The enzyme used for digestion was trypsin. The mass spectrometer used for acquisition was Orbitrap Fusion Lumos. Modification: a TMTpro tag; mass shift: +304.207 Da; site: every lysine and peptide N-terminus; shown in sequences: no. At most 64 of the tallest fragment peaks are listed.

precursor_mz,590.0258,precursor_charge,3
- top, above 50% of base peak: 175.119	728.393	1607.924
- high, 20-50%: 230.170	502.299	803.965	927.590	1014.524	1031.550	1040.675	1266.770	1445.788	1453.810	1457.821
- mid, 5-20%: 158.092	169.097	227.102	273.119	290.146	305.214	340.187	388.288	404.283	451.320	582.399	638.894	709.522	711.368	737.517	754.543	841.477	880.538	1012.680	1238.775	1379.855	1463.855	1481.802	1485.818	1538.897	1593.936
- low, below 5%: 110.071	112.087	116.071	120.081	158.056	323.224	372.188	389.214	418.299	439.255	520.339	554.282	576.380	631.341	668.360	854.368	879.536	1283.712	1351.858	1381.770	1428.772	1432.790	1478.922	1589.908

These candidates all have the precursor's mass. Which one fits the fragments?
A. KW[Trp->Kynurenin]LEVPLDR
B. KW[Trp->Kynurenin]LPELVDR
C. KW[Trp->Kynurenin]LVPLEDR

B (KW[Trp->Kynurenin]LPELVDR). Count the b and y ions that match: 10 for A, 15 for B and 10 for C.

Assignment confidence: fairly high
Peaks accounted for:
175.119	y(1)
290.146	y(2)
389.214	y(3)
502.299	y(4)
631.341	y(5)
728.393	y(6)
841.477	y(7)
1031.550	y(8)
737.517	b(1)
927.590	b(2)
1040.675	b(3)
1266.770	b(5)
1379.855	b(6)
1478.922	b(7)
1593.936	b(8)
158.092	y(1)-NH3
273.119	y(2)-NH3
372.188	y(3)-NH3
711.368	y(6)-NH3
1014.524	y(8)-NH3
709.522	a(1)
1012.680	a(3)
1238.775	a(5)
1351.858	a(6)
227.102	int(PE)
340.187	int(LPE)
439.255	int(PELV)
554.282	int(PELVD)
112.087	immonium R-NH3
305.214	intact tag